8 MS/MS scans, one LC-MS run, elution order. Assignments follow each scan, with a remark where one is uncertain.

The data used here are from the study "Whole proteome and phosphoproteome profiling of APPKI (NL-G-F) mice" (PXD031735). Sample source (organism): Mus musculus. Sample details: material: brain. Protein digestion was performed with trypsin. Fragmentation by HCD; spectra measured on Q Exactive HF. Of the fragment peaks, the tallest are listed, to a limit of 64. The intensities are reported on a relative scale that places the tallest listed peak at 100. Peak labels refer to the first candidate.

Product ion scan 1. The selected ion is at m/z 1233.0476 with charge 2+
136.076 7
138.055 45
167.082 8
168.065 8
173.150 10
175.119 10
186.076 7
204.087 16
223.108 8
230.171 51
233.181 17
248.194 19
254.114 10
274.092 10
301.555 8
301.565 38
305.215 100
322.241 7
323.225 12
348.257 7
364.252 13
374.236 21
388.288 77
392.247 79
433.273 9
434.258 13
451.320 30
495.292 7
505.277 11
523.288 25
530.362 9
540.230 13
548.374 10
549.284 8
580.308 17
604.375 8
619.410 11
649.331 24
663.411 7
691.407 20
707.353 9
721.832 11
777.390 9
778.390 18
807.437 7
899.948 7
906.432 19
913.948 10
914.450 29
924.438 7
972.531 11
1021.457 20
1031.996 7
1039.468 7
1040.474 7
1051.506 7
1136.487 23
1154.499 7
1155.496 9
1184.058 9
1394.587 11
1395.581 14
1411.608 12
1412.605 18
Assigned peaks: 540.230 is y5, 972.531 is y6 +K(tmtpro), 392.247 is b1 +(tmtpro)-S, 523.288 is b2 +M, 580.308 is b3 +G, 924.438 is b6 +SQE, 1039.468 is b7 +D, 1154.499 is b8 +D, 505.277 is b2-H2O, 649.331 is b4-H2O, 777.390 is b5-H2O, 906.432 is b6-H2O, 1021.457 is b7-H2O, 1136.487 is b8-H2O, 1394.587 is b11-H3PO4, 913.948 is b12-H3PO4 2+, 364.252 is a1, 495.292 is a2, 604.375 is int GNK(tmtpro), 136.076 is immonium Y, 305.215 is whole tag, 778.390 is b5-H2O M+1, 914.450 is b12-H3PO4 2+ M+1, 1040.474 is b7 M+1, 1155.496 is b8 M+1, 1395.581 is b11-H3PO4 M+1
Top hit: (tmtpro)-SMGSQEDDS(ph)GNK(tmtpro)PSSYS selected as M+1, fairly high, 85%; alternatively (tmtpro)-SMGS(ph)QEDDSGNK(tmtpro)PSSYS selected as M+1, very low, 10%
The fragments leave the site open.
Modifications: a TMTpro tag on the N-terminus, phosphorylation on S9 and a TMTpro tag on K12
Calculated mass: 2463.0758 Da
Protein match: COP9 signalosome complex subunit 3 (Cops3, O88543)
Protein positions: 407-423
Organism: Mus musculus
Precursor neutral mass: 2464.081 Da (M+1 peak)
Residues whose order the peaks leave open: S4-E6, S9-N11, P13-S17

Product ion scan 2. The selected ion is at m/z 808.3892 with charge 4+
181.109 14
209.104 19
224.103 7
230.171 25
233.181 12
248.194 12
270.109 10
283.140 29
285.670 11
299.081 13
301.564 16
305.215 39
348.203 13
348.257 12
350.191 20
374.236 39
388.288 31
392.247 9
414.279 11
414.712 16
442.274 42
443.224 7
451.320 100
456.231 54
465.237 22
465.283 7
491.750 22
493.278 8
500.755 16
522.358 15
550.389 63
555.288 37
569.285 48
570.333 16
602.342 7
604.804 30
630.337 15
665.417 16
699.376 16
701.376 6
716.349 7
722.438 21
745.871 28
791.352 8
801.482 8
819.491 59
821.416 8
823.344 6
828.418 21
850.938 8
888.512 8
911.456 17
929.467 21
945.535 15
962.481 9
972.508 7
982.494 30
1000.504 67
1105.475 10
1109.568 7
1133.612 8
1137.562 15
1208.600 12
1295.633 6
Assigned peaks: 451.320 is y1 +K[+304.2071], 550.389 is y2 +V, 665.417 is y3 +D, 722.438 is y4 +G, 819.491 is y5 +P, 442.274 is b1 +[+304.2071]-H, 570.333 is b2 +Q, 285.670 is b2 2+, 699.376 is b3 +E, 350.191 is b3 2+, 828.418 is b4 +E, 414.712 is b4 2+, 929.467 is b5 +T, 465.237 is b5 2+, 1000.504 is b6 +A, 500.755 is b6 2+, 1137.562 is b7 +H, 569.285 is b7 2+, 1208.600 is b8 +A, 604.804 is b8 2+, 745.871 is b11 2+ +PGQ, 850.938 is b13 2+ +PL, 801.482 is y5-H2O, 888.512 is y6-H3PO4, 945.535 is y7-H3PO4, 1133.612 is y9-H3PO4, 716.349 is y11-H3PO4 2+, 821.416 is y13-H3PO4 2+, 962.481 is y16-H3PO4 2+, 911.456 is b5-H2O, 456.231 is b5-H2O 2+, 982.494 is b6-H2O, 491.750 is b6-H2O 2+, 414.279 is a1, 972.508 is a6, 1109.568 is a7, 181.109 is int AH-CO, 209.104 is int AH, 270.109 is int PGD, 283.140 is int PGQ, 299.081 is int HC[+58.0055], 348.203 is int PLH, 493.278 is int PGQPL, 630.337 is int PGQPLH, 305.215 is whole tag
Top hit: [+304.2071]-HQEETAHAPGQPLHC[+58.0055]STGS[+79.9663]PGDVK[+304.2071] selected as M+1, fairly high, 90%
Precursor neutral mass: 3229.528 Da (M+1 peak)

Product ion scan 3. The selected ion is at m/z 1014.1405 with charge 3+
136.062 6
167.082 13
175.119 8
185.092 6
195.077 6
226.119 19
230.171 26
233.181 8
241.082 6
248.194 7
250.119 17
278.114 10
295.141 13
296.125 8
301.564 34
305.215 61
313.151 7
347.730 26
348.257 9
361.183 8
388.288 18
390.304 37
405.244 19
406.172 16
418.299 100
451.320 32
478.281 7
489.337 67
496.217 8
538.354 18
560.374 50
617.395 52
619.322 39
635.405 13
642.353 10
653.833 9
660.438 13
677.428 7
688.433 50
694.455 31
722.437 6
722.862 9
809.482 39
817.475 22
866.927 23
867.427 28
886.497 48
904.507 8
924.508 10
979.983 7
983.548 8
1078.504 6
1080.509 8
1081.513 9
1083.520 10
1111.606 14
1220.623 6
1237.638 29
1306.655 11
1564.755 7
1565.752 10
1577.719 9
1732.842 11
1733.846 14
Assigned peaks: 451.320 is y1 +K(tmtpro), 538.354 is y2 +S, 694.455 is y3 +R, 347.730 is y3 2+, 809.482 is y4 +D, 405.244 is y4 2+, 924.508 is y5 +D, 1237.638 is y8 +PSE, 619.322 is y8 2+, 418.299 is b1 +(tmtpro)-L, 489.337 is b2 +A, 560.374 is b3 +A, 617.395 is b4 +G, 688.433 is b5 +A, 817.475 is b6 +E, 677.428 is y3-NH3, 653.833 is y9-H3PO4 2+, 1564.755 is y12-H3PO4, 1732.842 is y14-H3PO4, 866.927 is y14-H3PO4 2+, 886.497 is b7-H3PO4, 983.548 is b8-H3PO4, 1111.606 is b9-H3PO4, 390.304 is a1, 660.438 is a5, 167.082 is int PS-H2O, 185.092 is int PS, 226.119 is int PQ, 313.151 is int PASG, 305.215 is whole tag, 867.427 is y14-H3PO4 2+ M+1, 1565.752 is y12-H3PO4 M+1, 1733.846 is y14-H3PO4 M+1
Top hit: (tmtpro)-LAAGAES(ph)PQPASGNS(ph)PSEDDRSK(tmtpro) selected as M+1, medium, 80%; alternatively (tmtpro)-LAAGAES(ph)PQPAS(ph)GNSPSEDDRSK(tmtpro) selected as M+1, very low, 15%
The fragments leave the site open.
Protein match: Protein kinase C epsilon type (Prkce, P16054)
Protein positions: 323-345
Organism: Mus musculus
Precursor neutral mass: 3039.400 Da (M+1 peak)

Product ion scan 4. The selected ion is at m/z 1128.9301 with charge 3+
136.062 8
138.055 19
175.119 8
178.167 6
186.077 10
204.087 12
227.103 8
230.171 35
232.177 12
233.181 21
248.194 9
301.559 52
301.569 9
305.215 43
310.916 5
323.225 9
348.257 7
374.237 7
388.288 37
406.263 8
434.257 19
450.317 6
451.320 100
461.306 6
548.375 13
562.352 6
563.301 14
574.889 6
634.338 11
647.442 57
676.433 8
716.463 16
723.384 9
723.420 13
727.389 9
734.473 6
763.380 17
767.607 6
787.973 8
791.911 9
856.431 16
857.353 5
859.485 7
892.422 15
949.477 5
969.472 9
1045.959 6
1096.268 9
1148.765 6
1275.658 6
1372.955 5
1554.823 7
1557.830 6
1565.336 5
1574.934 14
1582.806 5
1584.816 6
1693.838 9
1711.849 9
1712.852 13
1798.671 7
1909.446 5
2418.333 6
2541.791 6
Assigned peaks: 451.320 is y1 +K(tmtpro), 647.442 is y3 +PV, 434.257 is b1 +(tmtpro)-E, 563.301 is b2 +E, 634.338 is b3 +A, 763.380 is b4 +E, 892.422 is b5 +E, 727.389 is b7 2+ +K(tmtpro)E, 1582.806 is b8 +E, 791.911 is b8 2+, 1711.849 is b9 +E, 856.431 is b9 2+, 969.472 is b11 2+ +PE, 716.463 is y4-H3PO4, 1148.765 is y5-H3PO4, 574.889 is y5-H3PO4 2+, 1574.934 is y9-H3PO4, 787.973 is y9-H3PO4 2+, 1693.838 is b9-H2O, 406.263 is a1, 1554.823 is a8, 227.103 is int EP, 562.352 is int EK(tmtpro), 859.485 is int PEAEK(tmtpro), 305.215 is whole tag, 1712.852 is b9 M+1
Top hit: (tmtpro)-EEAEEK(tmtpro)EEEPEAEK(tmtpro)S(ph)PVK(tmtpro) selected as M+1, high, 99%
Modifications: a TMTpro tag on the N-terminus, a TMTpro tag on K6, a TMTpro tag on K14, phosphorylation on S15 and a TMTpro tag on K18
Calculated mass: 3382.7539 Da
Protein match: Neurofilament medium polypeptide (Nefm, P08553)
Protein positions: 488-505
Organism: Mus musculus
Precursor neutral mass: 3383.768 Da (M+1 peak)
Residues whose order the peaks leave open: K6-E7, P10-E11, A12-S15, P16-V17

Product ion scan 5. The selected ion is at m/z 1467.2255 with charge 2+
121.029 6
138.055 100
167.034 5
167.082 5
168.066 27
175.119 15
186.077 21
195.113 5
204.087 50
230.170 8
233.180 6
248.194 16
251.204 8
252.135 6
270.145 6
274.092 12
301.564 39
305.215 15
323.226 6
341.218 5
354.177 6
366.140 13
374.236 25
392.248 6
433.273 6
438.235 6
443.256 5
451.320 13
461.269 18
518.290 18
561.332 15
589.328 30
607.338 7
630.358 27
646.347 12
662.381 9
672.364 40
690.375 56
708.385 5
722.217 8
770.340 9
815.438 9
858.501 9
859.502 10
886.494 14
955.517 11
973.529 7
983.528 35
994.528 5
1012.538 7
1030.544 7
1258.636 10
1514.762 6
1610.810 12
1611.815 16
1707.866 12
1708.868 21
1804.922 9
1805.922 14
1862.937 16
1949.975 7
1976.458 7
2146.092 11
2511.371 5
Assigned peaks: 175.119 is y1 +R, 630.358 is y6, 815.438 is y8 +GQ, 983.528 is y10 +PA, 1258.636 is y13 +SST, 1610.810 is y17, 1707.866 is y18 +P, 1804.922 is y19 +P, 392.248 is b1 +(tmtpro)-S, 461.269 is b2-H3PO4, 518.290 is b3-H3PO4, 589.328 is b4-H3PO4, 690.375 is b5-H3PO4, 770.340 is b5-H2O, 886.494 is b7-H3PO4, 973.529 is b8-H3PO4, 1030.544 is b9-H3PO4, 252.135 is int GPP, 270.145 is int ATP, 354.177 is int PAGQ, 438.235 is int PVSGP, 305.215 is whole tag, 1611.815 is y17 M+1, 1708.868 is y18 M+1, 1805.922 is y19 M+1
Top hit: (tmtpro)-SS(ph)GATPVSGPPPPSASSTPAGQPTAVSR selected as M+1, medium, 65%; alternatively (tmtpro)-S(ph)SGATPVSGPPPPSASSTPAGQPTAVSR selected as M+1, very low, 30%
The fragments leave the site open.
Protein match: SRC kinase signaling inhibitor 1 (Srcin1, Q9QWI6)
Protein positions: 687-714
Organism: Mus musculus
Precursor neutral mass: 2932.436 Da (M+1 peak)

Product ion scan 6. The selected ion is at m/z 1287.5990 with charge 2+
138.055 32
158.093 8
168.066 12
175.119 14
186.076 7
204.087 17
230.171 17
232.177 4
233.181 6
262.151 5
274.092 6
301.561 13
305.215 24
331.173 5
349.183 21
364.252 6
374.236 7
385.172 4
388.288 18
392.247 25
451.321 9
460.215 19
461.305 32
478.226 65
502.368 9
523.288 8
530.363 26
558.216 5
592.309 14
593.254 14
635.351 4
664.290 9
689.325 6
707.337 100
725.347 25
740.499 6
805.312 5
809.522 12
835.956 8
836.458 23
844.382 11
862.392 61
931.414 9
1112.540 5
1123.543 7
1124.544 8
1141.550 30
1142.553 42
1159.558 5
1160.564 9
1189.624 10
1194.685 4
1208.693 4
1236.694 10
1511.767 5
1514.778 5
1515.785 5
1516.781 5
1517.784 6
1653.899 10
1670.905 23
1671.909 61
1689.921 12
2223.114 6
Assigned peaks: 175.119 is y1 +R, 262.151 is y2 +S, 349.183 is y3 +S, 478.226 is y4 +E, 593.254 is y5 +D, 664.290 is y6 +A, 862.392 is y8 +PT, 392.247 is b1 +(tmtpro)-S, 523.288 is b2 +M, 805.312 is b4 +S(ph)D, 158.093 is y1-NH3, 331.173 is y3-H2O, 460.215 is y4-H2O, 844.382 is y8-H2O, 931.414 is y9-H3PO4, 1141.550 is y11-H3PO4, 1670.905 is y13-H3PO4, 835.956 is y13-H3PO4 2+, 592.309 is b3-H3PO4, 707.337 is b4-H3PO4, 1236.694 is b6-H3PO4, 364.252 is a1, 385.172 is int PTAD, 502.368 is int PK(tmtpro)-CO, 530.363 is int PK(tmtpro), 740.499 is int PK(tmtpro)PL, 305.215 is whole tag, 836.458 is y13-H3PO4 2+ M+1, 1142.553 is y11-H3PO4 M+1, 1671.909 is y13-H3PO4 M+1
Top hit: (tmtpro)-SMS(ph)DPK(tmtpro)PLS(ph)PTADESSR selected as M+1, high, 98%
Modifications: a TMTpro tag on the N-terminus, phosphorylation on S3, a TMTpro tag on K6 and phosphorylation on S9
Calculated mass: 2572.1778 Da
Protein match: Protein piccolo (Pclo, Q9QYX7)
Protein positions: 3608-3624
Organism: Mus musculus
Precursor neutral mass: 2573.183 Da (M+1 peak)
Residues whose order the peaks leave open: S3-D4, P5-S9, P10-T11

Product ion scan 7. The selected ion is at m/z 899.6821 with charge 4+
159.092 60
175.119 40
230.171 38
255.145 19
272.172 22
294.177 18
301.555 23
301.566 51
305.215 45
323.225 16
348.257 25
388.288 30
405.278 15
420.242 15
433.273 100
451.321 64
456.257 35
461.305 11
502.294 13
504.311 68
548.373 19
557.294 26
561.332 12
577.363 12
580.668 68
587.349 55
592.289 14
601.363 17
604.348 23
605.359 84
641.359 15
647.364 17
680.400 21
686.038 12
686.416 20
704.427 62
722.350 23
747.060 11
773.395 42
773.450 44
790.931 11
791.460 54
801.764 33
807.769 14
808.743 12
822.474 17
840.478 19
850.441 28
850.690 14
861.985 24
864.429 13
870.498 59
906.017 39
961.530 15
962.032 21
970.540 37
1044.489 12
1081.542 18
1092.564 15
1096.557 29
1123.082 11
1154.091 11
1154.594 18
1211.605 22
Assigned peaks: 175.119 is y1 +R, 272.172 is y2 +P, 456.257 is y4 +PS, 773.395 is y7 +PGY, 557.294 is y10 2+ +PSR, 773.450 is y11 2+ +K(tmtpro), 870.498 is y13 2+ +PP, 580.668 is y13 3+, 906.017 is y14 2+ +A, 604.348 is y14 3+, 970.540 is y15 2+ +E, 647.364 is y15 3+, 433.273 is b1 +(tmtpro)-Q, 504.311 is b2 +A, 605.359 is b3 +T, 704.427 is b4 +V, 791.460 is b5 +S, 1092.564 is b7 +WD, 255.145 is y2-NH3, 1096.557 is y10-NH3, 861.985 is y13-NH3 2+, 961.530 is y15-H2O 2+, 962.032 is y15-NH3 2+, 587.349 is b3-H2O, 686.416 is b4-H2O, 405.278 is a1, 577.363 is a3, 159.092 is immonium W, 305.215 is whole tag
Top hit: (tmtpro)-QATVSWDS(ph)GGS(ph)DEAPPK(tmtpro)PSRPGYPSPR selected as M+1, high, 98%
Modifications: a TMTpro tag on the N-terminus, phosphorylation on S8, phosphorylation on S11 and a TMTpro tag on K17
Calculated mass: 3593.6838 Da
Protein match: Focal adhesion kinase 1 (Ptk2, P34152)
Protein positions: 698-724
Organism: Mus musculus
Precursor neutral mass: 3594.699 Da (M+1 peak)
Residues whose order the peaks leave open: W6-D7, S8-D12, P18-R20, P21-Y23, P24-S25

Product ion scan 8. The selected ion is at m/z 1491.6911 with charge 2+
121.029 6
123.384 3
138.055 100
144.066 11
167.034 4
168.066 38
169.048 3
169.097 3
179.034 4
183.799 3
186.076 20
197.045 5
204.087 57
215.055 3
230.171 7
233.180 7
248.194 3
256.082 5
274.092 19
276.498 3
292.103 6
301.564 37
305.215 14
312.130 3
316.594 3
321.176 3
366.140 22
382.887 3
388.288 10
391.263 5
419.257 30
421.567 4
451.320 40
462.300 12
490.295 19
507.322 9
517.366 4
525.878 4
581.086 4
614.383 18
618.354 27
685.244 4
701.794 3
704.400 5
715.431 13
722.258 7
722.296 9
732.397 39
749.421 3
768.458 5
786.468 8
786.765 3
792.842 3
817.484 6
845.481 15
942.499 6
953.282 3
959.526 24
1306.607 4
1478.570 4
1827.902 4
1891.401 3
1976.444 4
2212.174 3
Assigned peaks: 451.320 is y1 +K(tmtpro), 614.383 is y2 +Y, 715.431 is y3 +T, 786.468 is y4 +A, 419.257 is b1 +(tmtpro)-N, 490.295 is b2 +A, 618.354 is b3 +Q, 732.397 is b4 +N, 845.481 is b5 +I, 959.526 is b6 +N, 768.458 is y4-H2O, 942.499 is b6-NH3, 391.263 is a1, 462.300 is a2, 704.400 is a4, 817.484 is a5, 305.215 is whole tag
Top hit: (tmtpro)-NAQNINPS(ph)SSQNS(ph)QNFATYK(tmtpro) selected as M+1, very low, 35%; alternatively (tmtpro)-NAQNINPSS(ph)SQNS(ph)QNFATYK(tmtpro) selected as M+1, very low, 25%; alternatively (tmtpro)-NAQNINPSSS(ph)QNS(ph)QNFATYK(tmtpro) selected as M+1, very low, 20%; alternatively (tmtpro)-NAQNINPS(ph)SS(ph)QNSQNFATYK(tmtpro) selected as M+1, very low, 10%; alternatively none of these, very low, 10%
The fragments leave the site open.
Protein match: Glutamate receptor 2 (Gria2, P23819)
Protein positions: 851-870
Organism: Mus musculus
Precursor neutral mass: 2981.368 Da (M+1 peak)